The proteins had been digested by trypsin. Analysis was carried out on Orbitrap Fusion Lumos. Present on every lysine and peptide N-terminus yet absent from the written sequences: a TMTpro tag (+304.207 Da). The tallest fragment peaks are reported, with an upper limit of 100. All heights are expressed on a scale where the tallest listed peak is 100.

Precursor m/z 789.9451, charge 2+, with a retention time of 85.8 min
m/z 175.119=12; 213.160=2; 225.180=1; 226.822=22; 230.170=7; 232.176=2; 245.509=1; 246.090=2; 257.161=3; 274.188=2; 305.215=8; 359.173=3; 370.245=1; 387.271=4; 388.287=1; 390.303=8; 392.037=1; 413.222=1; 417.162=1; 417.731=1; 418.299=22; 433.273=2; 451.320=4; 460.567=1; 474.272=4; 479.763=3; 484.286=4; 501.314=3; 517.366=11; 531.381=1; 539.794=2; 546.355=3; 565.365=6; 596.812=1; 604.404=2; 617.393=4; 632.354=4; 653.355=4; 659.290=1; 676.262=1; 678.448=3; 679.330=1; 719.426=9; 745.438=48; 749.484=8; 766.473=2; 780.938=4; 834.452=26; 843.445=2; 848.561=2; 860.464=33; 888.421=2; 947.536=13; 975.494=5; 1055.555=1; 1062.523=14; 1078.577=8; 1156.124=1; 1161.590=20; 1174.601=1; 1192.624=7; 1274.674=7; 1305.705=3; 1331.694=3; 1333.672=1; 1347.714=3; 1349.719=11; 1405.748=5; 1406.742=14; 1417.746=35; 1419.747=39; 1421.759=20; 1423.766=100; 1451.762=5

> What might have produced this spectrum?
- LVSDDIMNLVR | 99%

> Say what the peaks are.
y1 +R	175.119
y2 +V	274.188
y3 +L	387.271
y4 +N	501.314
y5 +M	632.354
y6 +I	745.438
y7 +D	860.464
y8 +D	975.494
y9 +S	1062.523
y10 +V	1161.590
b1 +L	418.299
b2 +V	517.366
b3 +S	604.404
b4 +D	719.426
b5 +D	834.452
b6 +I	947.536
b7 +M	1078.577
b8 +N	1192.624
b9 +L	1305.705
y2-NH3	257.161
y3-NH3	370.245
y4-NH3	484.286
y7-NH3	843.445
b8-H2O	1174.601
a1	390.303
prec-H2O(2+)	780.938
LV internal	213.160
MN internal	246.090
IMN internal	359.173
VSDD internal	417.162
tag ion	305.215
Another precursor seems to contribute: QLAEDPFNNWVALNK/3 at m/z 789.77, with y1 451.320, b2 546.355, y2 565.365, b3 617.393, y3 678.448, y4 749.484, b9 1333.672